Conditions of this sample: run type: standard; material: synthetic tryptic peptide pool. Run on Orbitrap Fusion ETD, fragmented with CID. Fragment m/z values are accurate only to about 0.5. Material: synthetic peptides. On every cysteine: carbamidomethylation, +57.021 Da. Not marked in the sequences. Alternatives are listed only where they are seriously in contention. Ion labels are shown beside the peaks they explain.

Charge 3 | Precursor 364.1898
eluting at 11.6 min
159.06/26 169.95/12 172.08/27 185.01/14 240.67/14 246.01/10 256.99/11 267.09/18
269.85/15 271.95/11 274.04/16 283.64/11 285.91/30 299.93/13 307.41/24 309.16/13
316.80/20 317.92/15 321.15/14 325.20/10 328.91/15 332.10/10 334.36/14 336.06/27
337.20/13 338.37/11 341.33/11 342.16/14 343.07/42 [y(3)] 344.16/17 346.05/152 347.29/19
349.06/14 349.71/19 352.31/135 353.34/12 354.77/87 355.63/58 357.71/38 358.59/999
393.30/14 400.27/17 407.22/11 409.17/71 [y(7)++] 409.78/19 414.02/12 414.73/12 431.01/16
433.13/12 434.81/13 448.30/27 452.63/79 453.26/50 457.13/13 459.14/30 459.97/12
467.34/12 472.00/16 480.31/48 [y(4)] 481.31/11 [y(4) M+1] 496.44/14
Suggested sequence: WSTVHHPAR
Probability: 0.99
Not ruled out: none in contention
Precursor mass error: +0.7 ppm
Backbone bonds with an ion: 3 of 8
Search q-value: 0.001
Measured neutral mass: 1089.548 Da